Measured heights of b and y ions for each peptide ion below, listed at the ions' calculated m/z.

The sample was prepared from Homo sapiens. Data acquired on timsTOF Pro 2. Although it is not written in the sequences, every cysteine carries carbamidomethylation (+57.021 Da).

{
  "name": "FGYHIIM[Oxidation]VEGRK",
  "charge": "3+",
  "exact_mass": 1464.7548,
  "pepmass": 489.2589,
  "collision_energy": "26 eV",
  "data": {"961.550": [0.246, "y(8)"], "878.423": [0.102, "b(7)"], "848.466": [0.237, "y(7)"], "735.382": [0.069, "y(6)"], "731.388": [0.228, "b(6)"], "659.850": [0.306, "y(11)(2+)"], "631.340": [0.434, "y(10)(2+)"], "618.303": [0.057, "b(5)"], "588.346": [0.168, "y(5)"], "553.771": [0.246, "b(9)(2+)"], "549.808": [1.000, "y(9)(2+)"], "505.219": [0.299, "b(4)"], "489.278": [0.531, "y(4)"], "489.249": [0.353, "b(8)(2+)"], "439.715": [0.336, "b(7)(2+)"], "424.737": [0.235, "y(7)(2+)"], "366.197": [0.246, "b(6)(2+)"], "360.235": [0.265, "y(3)"]}
}

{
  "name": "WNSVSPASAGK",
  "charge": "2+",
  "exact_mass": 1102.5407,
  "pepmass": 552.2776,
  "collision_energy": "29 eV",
  "data": {"957.442": [0.130, "b(10)"], "917.469": [0.381, "y(10)"], "900.421": [0.049, "b(9)"], "803.426": [0.466, "y(9)"], "716.394": [0.179, "y(8)"], "617.325": [1.000, "y(7)"], "574.262": [0.247, "b(5)"], "530.293": [0.569, "y(6)"], "487.230": [0.525, "b(4)"], "433.241": [0.094, "y(5)"], "388.162": [0.605, "b(3)"], "301.130": [0.480, "b(2)"], "275.171": [0.628, "y(3)"]}
}

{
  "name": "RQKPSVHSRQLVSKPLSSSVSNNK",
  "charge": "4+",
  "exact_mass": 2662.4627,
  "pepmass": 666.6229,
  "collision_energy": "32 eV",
  "data": {"1032.532": [0.404, "y(10)"], "935.479": [0.156, "y(9)"], "822.395": [0.775, "y(8)"], "816.476": [0.491, "b(14)(2+)"], "752.429": [0.257, "b(13)(2+)"], "735.363": [0.605, "y(7)"], "708.913": [0.376, "b(12)(2+)"], "696.415": [0.468, "b(6)"], "648.331": [0.344, "y(6)"], "602.837": [0.784, "b(10)(2+)"], "580.817": [0.555, "y(11)(2+)"], "561.299": [0.509, "y(5)"], "516.770": [1.000, "y(10)(2+)"], "462.231": [0.422, "y(4)"], "460.757": [0.417, "b(8)(2+)"], "368.185": [0.573, "y(7)(2+)"]}
}

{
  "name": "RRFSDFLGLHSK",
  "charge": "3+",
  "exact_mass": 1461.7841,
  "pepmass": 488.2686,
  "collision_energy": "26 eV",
  "data": {"1092.595": [0.235, "b(9)"], "1003.521": [0.304, "y(9)"], "979.511": [0.057, "b(8)"], "922.489": [0.195, "b(7)"], "801.462": [0.181, "y(7)"], "662.337": [0.318, "b(5)"], "658.847": [0.324, "b(11)(2+)"], "654.393": [0.152, "y(6)"], "615.331": [0.315, "b(10)(2+)"], "547.310": [0.347, "b(4)"], "546.801": [0.278, "b(9)(2+)"], "541.309": [0.261, "y(5)"], "490.259": [1.000, "b(8)(2+)"], "484.288": [0.229, "y(4)"], "461.748": [0.430, "b(7)(2+)"], "460.278": [0.166, "b(3)"], "405.206": [0.301, "b(6)(2+)"], "371.204": [0.344, "y(3)"], "331.672": [0.708, "b(5)(2+)"], "327.700": [0.224, "y(6)(2+)"], "234.145": [0.206, "y(2)"]}
}

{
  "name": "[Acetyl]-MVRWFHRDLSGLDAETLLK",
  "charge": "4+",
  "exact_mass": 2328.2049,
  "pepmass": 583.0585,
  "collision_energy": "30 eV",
  "data": {"1159.657": [0.322, "y(11)"], "1055.536": [0.128, "b(7)"], "959.541": [0.240, "y(9)"], "902.519": [0.210, "y(8)"], "863.928": [0.304, "b(14)(2+)"], "828.409": [0.365, "b(13)(2+)"], "789.435": [0.334, "y(7)"], "784.426": [0.179, "y(14)(2+)"], "770.896": [0.653, "b(12)(2+)"], "762.376": [0.027, "b(5)"], "714.354": [1.000, "b(11)(2+)"], "685.843": [0.340, "b(10)(2+)"], "674.408": [0.435, "y(6)"], "642.327": [0.438, "b(9)(2+)"], "615.307": [0.204, "b(4)"], "603.371": [0.441, "y(5)"], "585.785": [0.356, "b(8)(2+)"], "474.329": [0.334, "y(4)"], "373.281": [0.404, "y(3)"], "260.197": [0.495, "y(2)"]}
}

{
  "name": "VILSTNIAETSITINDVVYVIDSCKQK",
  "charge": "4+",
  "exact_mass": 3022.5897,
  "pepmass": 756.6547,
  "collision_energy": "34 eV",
  "data": {"1567.778": [0.276, "y(13)"], "1453.736": [0.573, "y(12)"], "1338.709": [0.378, "y(11)"], "1239.640": [0.178, "y(10)"], "1142.080": [0.713, "y(20)(2+)"], "1140.572": [0.530, "y(9)"], "1129.610": [0.319, "b(11)"], "1106.562": [0.276, "y(19)(2+)"], "1042.578": [0.330, "b(10)"], "1042.041": [0.535, "y(18)(2+)"], "991.517": [1.000, "y(17)(2+)"], "977.508": [0.368, "y(8)"], "948.001": [0.752, "y(16)(2+)"], "941.530": [0.324, "b(9)"], "891.459": [0.962, "y(15)(2+)"], "878.440": [0.341, "y(7)"], "840.935": [0.589, "y(14)(2+)"], "812.488": [0.119, "b(8)"], "784.393": [0.811, "y(13)(2+)"], "765.356": [0.114, "y(6)"], "741.451": [0.708, "b(7)"], "727.371": [0.589, "y(12)(2+)"], "669.858": [0.600, "y(11)(2+)"], "650.329": [0.433, "y(5)"], "628.366": [0.395, "b(6)"], "570.790": [0.438, "y(9)(2+)"], "563.297": [0.222, "y(4)"], "489.258": [0.578, "y(8)(2+)"], "403.266": [0.341, "y(3)"], "326.244": [0.708, "b(3)"], "213.160": [0.416, "b(2)"]}
}

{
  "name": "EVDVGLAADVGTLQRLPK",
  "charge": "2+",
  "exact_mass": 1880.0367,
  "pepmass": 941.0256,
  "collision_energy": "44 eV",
  "data": {"1438.838": [0.263, "y(14)"], "1381.816": [0.447, "y(13)"], "1368.701": [0.059, "b(14)"], "1268.732": [0.066, "y(12)"], "1197.695": [0.493, "y(11)"], "1126.658": [0.283, "y(10)"], "1011.631": [0.526, "y(9)"], "912.562": [0.309, "y(8)"], "870.420": [0.211, "b(9)"], "855.541": [0.178, "y(7)"], "755.393": [0.217, "b(8)"], "641.409": [0.566, "y(5)"], "613.319": [0.520, "b(6)"], "500.235": [0.756, "b(5)"], "344.145": [0.526, "b(3)"], "244.166": [1.000, "y(2)"]}
}

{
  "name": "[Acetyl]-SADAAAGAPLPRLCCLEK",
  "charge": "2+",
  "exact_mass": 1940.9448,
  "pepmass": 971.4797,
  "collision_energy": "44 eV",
  "data": {"1555.808": [0.108, "y(14)"], "1285.676": [0.400, "y(10)"], "657.284": [0.183, "b(8)"], "586.247": [1.000, "b(7)"], "458.188": [0.642, "b(5)"], "387.151": [0.650, "b(4)"], "316.114": [0.617, "b(3)"]}
}

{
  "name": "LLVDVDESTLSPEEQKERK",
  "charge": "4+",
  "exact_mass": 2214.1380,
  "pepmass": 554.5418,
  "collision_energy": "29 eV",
  "data": {"1431.744": [0.072, "y(12)"], "1243.664": [0.122, "y(10)"], "1130.580": [0.035, "y(9)"], "1043.548": [0.081, "y(8)"], "972.488": [0.079, "b(9)"], "946.495": [0.199, "y(7)"], "945.458": [0.207, "y(16)(2+)"], "887.945": [0.136, "y(15)(2+)"], "871.441": [0.160, "b(8)"], "838.410": [0.135, "y(14)(2+)"], "817.453": [0.089, "y(6)"], "784.409": [0.145, "b(7)"], "716.376": [0.312, "y(12)(2+)"], "688.410": [0.095, "y(5)"], "672.859": [0.385, "y(11)(2+)"], "655.366": [0.290, "b(6)"], "622.336": [0.268, "y(10)(2+)"], "565.794": [1.000, "y(9)(2+)"], "560.352": [0.084, "y(4)"], "540.339": [0.123, "b(5)"], "522.278": [0.411, "y(8)(2+)"], "441.271": [0.275, "b(4)"], "432.257": [0.181, "y(3)"], "326.244": [0.173, "b(3)"], "303.214": [0.044, "y(2)"]}
}

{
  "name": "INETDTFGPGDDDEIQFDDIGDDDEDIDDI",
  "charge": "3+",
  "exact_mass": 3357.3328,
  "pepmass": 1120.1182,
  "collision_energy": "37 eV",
  "data": {"1619.671": [0.331, "b(15)"], "1611.618": [0.173, "y(14)"], "1506.587": [0.748, "b(14)"], "1464.550": [0.360, "y(13)"], "1377.544": [0.597, "b(13)"], "1349.523": [0.554, "y(12)"], "1147.490": [0.252, "b(11)"], "1121.412": [0.698, "y(10)"], "1064.390": [0.259, "y(9)"], "975.442": [0.396, "b(9)"], "878.389": [0.532, "b(8)"], "834.336": [0.619, "y(7)"], "821.368": [0.626, "b(7)"], "719.309": [0.611, "y(6)"], "674.299": [1.000, "b(6)"], "590.267": [0.518, "y(5)"], "573.251": [0.518, "b(5)"], "475.240": [0.453, "y(4)"], "458.225": [0.792, "b(4)"], "362.156": [0.604, "y(3)"], "247.129": [0.741, "y(2)"]}
}

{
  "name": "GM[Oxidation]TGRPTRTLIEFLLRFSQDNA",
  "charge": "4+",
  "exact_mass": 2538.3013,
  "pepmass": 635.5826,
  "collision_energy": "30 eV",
  "data": {"1210.621": [0.044, "y(10)"], "1003.554": [0.596, "b(17)(2+)"], "950.469": [0.054, "y(8)"], "873.436": [0.172, "b(8)"], "837.385": [0.108, "y(7)"], "833.944": [0.350, "y(14)(2+)"], "795.427": [0.443, "b(14)(2+)"], "738.885": [0.714, "b(13)(2+)"], "665.351": [1.000, "b(12)(2+)"], "600.830": [0.650, "b(11)(2+)"], "519.234": [0.527, "b(5)"], "447.183": [0.680, "y(4)"]}
}